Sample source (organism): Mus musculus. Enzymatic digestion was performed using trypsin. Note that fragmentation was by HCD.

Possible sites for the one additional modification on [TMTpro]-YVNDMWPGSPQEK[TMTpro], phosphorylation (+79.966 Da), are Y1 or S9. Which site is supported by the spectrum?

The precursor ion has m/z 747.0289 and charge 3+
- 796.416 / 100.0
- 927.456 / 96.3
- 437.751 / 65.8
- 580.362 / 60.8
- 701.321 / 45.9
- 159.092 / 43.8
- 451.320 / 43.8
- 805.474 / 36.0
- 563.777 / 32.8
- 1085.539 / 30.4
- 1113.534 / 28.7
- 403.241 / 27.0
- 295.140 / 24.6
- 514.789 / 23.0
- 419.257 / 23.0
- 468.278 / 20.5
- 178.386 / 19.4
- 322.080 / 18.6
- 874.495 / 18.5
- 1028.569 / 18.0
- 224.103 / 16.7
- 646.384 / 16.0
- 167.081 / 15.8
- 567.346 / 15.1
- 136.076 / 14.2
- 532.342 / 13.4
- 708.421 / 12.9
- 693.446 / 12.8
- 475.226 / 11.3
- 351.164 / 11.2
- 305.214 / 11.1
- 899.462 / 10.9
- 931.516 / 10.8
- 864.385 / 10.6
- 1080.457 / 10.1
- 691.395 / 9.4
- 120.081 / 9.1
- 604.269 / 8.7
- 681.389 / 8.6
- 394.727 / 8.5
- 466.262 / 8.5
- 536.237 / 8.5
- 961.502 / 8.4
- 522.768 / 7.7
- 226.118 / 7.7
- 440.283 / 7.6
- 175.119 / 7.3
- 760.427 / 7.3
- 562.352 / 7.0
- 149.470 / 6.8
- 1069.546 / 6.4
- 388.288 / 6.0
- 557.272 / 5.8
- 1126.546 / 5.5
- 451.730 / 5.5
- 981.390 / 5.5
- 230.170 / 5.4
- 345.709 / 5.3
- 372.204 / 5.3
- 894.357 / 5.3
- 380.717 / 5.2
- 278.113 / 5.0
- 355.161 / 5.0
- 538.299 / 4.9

The modified site is S9, giving [TMTpro]-YVNDMWPGS[Phospho]PQEK[TMTpro]. ion(s): y7^2 at 563.777, b4 at 796.416 and b5 at 927.456 | fits: S9 | does not fit: Y1.

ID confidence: 99%
Peaks accounted for:
| m/z | ion |
|---|---|
| 796.416 | b4 |
| 927.456 | b5 |
| 437.751 | y5-98^2 |
| 580.362 | y2 |
| 159.092 | W immonium |
| 451.320 | y1 |
| 805.474 | y4 |
| 563.777 | y7^2 |
| 1085.539 | a6 |
| 1113.534 | b6 |
| 403.241 | y4^2 |
| 514.789 | y7-98^2 |
| 468.278 | b1 |
| 322.080 | internal PGS[Phospho] |
| 874.495 | y5-98 |
| 1028.569 | y7-98 |
| 567.346 | b2 |
| 136.076 | Y immonium |
| 708.421 | y3 |
| 305.214 | cleaved tag |
| 899.462 | a5 |
| 931.516 | y6-98 |
| 691.395 | y3-17 |
| 681.389 | b3 |
| 394.727 | y4-17^2 |
| 466.262 | y6-98^2 |
| 226.118 | internal PQ |
| 440.283 | a1 |
| 562.352 | y2-18 |
| 1126.546 | y7 |
| 345.709 | y3-18^2 |
| 355.161 | internal PQE |